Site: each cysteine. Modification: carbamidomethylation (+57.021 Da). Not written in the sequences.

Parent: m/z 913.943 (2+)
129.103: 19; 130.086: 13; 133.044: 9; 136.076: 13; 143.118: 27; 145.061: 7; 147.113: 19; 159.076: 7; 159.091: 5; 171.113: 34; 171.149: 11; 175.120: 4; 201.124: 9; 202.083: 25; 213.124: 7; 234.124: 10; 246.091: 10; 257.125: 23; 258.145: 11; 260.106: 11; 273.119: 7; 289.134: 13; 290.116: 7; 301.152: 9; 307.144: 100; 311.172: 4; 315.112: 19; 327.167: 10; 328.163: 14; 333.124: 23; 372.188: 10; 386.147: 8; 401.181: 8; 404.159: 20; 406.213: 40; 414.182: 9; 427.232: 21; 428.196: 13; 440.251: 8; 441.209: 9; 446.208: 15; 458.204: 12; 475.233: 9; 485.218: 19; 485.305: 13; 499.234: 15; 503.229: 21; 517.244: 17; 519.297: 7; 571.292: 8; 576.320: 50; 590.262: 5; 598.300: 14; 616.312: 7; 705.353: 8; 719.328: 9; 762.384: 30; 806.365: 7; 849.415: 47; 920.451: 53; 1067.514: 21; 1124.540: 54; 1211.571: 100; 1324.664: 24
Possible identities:
1) VASGGMLSGFASGEGLVCK [99%]
Mods: only the fixed ones; Monoisotopic mass: 1825.8703 Da; Explained intensity: 73%; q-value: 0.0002; From protein: Altered inheritance of mitochondria protein 24, mitochondrial (SMACR_08357, A0A8S8ZPK5); Location: 414-432; Organism: Sordaria macrospora; Precursor neutral mass: 1825.871 Da; Order not shown by the fragments: V1-A2
What each peak is:
129.103: 19 y1-18; 130.086: 13 y1-17; 133.044: 9 imm C(cam); 136.076: 13 none; 143.118: 27 a2; 145.061: 7 int. SG; 147.113: 19 y1; 159.076: 7 int. AS; 159.091: 5 none; 171.113: 34 b2; 171.149: 11 none; 175.120: 4 none; 201.124: 9 int. LS; 202.083: 25 int. SGG; 213.124: 7 none; 234.124: 10 none; 246.091: 10 int. GGM; 257.125: 23 none; 258.145: 11 b3; 260.106: 11 int. VC; 273.119: 7 int. ASGG; 289.134: 13 y2-18; 290.116: 7 y2-17; 301.152: 9 none; 307.144: 100 y2; 311.172: 4 none; 315.112: 19 none; 327.167: 10 none; 328.163: 14 none; 333.124: 23 int. SGGM; 372.188: 10 b5; 386.147: 8 none; 401.181: 8 none; 404.159: 20 none; 406.213: 40 y3; 414.182: 9 none; 427.232: 21 none; 428.196: 13 none; 440.251: 8 none; 441.209: 9 none; 446.208: 15 none; 458.204: 12 none; 475.233: 9 a6; 485.218: 19 b6-18; 485.305: 13 none; 499.234: 15 none; 503.229: 21 b6; 517.244: 17 none; 519.297: 7 y4; 571.292: 8 none; 576.320: 50 y5; 590.262: 5 none; 598.300: 14 b7-18; 616.312: 7 b7; 705.353: 8 y6; 719.328: 9 none; 762.384: 30 y7; 806.365: 7 none; 849.415: 47 y8; 920.451: 53 y9; 1067.514: 21 y10; 1124.540: 54 y11; 1211.571: 100 y12; 1324.664: 24 y13

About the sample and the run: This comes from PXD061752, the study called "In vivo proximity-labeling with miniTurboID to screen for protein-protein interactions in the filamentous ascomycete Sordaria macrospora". Origin (species): Sordaria macrospora. Conditions of this sample: material: mycelium, biotin affinity-enriched proteins; medium: Biomalt maize medium. The peptides come from proteins digested with trypsin. The spectra were recorded on Q Exactive HF. Note that fragments of known charge are reported as if singly charged.